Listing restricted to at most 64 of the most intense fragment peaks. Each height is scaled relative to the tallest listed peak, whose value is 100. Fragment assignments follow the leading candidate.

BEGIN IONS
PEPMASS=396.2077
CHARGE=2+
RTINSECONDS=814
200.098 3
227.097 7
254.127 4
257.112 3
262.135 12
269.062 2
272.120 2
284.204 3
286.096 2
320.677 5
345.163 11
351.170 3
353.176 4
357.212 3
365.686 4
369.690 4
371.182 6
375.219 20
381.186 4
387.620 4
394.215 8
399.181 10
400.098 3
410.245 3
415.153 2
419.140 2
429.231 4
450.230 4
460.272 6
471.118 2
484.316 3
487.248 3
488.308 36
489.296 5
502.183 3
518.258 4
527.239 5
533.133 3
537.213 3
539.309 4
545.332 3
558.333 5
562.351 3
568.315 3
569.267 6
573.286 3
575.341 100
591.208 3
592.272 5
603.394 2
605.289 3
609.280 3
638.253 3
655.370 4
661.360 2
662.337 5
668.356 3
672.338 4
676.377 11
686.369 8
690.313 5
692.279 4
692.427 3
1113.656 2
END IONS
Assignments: 262.14 is y2 +DK | 375.22 is y3 +L | 488.31 is y4 +L | 575.34 is y5 +S | 676.38 is y6 +T | 357.21 is y3-18 | 286.10 is b3-18 | 399.18 is b4-18 | 429.23 is int SLLD
Peptide call: DTSLLDK
Assignment confidence: secure, 99%
Alternative assignments: none
PTMs: none
Molecular formula: C33H58N8O14
Calculated mass: 790.4072 Da
Precursor error: -8.1 ppm
Explained intensity: 48%
Bond coverage: 5 of 6
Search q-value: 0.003
Neutral mass: 790.401 Da
Specificity: one end was not made by the enzyme

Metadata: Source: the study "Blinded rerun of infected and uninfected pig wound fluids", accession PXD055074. Organism: Sus scrofa domesticus. The proteins underwent trypsin digestion. Data were collected on timsTOF HT.